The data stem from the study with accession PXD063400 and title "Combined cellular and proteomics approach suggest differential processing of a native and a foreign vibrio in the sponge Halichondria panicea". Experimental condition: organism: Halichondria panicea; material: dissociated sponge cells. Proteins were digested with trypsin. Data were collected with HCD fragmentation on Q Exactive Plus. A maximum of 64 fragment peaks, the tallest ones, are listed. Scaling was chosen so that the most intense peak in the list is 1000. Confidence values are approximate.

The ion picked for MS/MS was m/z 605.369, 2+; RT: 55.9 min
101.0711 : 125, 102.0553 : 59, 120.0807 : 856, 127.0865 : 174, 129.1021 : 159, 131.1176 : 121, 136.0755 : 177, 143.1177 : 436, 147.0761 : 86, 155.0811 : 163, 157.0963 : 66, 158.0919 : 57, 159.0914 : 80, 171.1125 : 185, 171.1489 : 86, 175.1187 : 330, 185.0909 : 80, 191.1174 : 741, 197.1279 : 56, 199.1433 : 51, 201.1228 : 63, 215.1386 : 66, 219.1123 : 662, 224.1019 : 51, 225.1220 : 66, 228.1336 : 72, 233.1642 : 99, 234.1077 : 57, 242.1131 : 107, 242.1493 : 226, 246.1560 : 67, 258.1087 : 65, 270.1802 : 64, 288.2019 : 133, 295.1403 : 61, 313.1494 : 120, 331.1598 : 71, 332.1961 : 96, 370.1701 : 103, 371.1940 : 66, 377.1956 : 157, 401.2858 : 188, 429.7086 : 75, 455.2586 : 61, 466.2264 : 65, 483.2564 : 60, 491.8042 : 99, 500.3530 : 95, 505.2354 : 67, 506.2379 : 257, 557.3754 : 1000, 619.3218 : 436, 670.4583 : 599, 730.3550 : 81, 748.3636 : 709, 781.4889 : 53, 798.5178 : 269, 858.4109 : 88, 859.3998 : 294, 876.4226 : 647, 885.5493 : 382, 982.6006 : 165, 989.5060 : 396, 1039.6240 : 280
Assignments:
- y1, 175.1187
- y2, 288.2019
- y3, 401.2858
- y4, 500.3530
- y5, 557.3754
- y6, 670.4583
- y7, 798.5178
- y8, 885.5493
- y9, 982.6006
- y9++, 491.8042
- y10, 1039.6240
- b2, 171.1125
- b3, 228.1336
- y1-NH3, 158.0919
- y7-NH3, 781.4889
- a2, 143.1177
- internal GPS-H2O, 224.1019
- internal GPS, 242.1131
- internal IGV, 270.1802
- internal PSQ-H2O, 295.1403
- internal PSQ, 313.1494
- internal GPSQ, 370.1701
- internal PSQIG, 483.2564
- Q immonium, 101.0711
Candidate: GLGPSQIGVILR (confidence 99%)
Modifications: none | Intensity explained: 39% | Residues the ladder does not order: G1-L2